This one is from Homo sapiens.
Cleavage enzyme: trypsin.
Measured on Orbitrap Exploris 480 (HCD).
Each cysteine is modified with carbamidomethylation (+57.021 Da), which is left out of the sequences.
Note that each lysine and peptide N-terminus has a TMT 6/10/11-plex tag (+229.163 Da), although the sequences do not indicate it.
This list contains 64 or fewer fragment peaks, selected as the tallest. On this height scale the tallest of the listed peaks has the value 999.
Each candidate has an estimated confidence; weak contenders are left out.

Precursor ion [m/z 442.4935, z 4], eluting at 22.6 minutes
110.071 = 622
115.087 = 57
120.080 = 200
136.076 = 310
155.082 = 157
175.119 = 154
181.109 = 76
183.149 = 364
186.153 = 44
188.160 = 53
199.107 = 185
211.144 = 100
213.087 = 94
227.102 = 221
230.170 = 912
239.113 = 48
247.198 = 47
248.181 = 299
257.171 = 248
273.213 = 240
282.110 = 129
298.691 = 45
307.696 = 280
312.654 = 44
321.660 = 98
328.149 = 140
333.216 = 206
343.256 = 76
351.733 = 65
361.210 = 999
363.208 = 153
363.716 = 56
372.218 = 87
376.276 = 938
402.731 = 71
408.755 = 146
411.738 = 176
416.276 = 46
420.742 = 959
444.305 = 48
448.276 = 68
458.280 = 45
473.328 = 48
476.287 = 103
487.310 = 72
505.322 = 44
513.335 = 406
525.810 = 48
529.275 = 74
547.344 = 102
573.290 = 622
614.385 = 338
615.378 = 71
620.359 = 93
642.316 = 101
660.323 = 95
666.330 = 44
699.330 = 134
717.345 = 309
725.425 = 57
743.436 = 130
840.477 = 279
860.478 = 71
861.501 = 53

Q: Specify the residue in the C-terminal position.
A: K = lysine.

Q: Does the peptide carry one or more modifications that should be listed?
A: No, there is none to report.

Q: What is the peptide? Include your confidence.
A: MPDSGPLPETHK
Conf.: almost certain

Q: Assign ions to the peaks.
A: 376.28 = y1 | 513.34 = y2 | 257.17 = y2++ | 614.39 = y3 | 307.70 = y3++ | 372.22 = y4++ | 840.48 = y5 | 420.74 = y5++ | 525.81 = y7++ | 361.21 = b1 | 573.29 = b3 | 660.32 = b4 | 717.35 = b5 | 298.69 = y3-H2O++ | 363.21 = y4-H2O++ | 411.74 = y5-H2O++ | 642.32 = b4-H2O | 699.33 = b5-H2O | 333.22 = a1 | 155.08 = int. GP | 183.15 = int. PL-CO | 199.11 = int. PE-CO | 211.14 = int. PL | 213.09 = int. PD | 227.10 = int. PE | 239.11 = int. TH | 328.15 = int. PET | 110.07 = immonium H | 230.17 = intact tag

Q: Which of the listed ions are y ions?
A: y1, y2, y3, y4, y5 and y7.

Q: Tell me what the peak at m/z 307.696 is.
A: For m/z 307.696, the assignment is y3++: the last 3 residues (THK), charge 2+.

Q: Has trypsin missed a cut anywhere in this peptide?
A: It has none.

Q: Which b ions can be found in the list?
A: b1, b3, b4 and b5.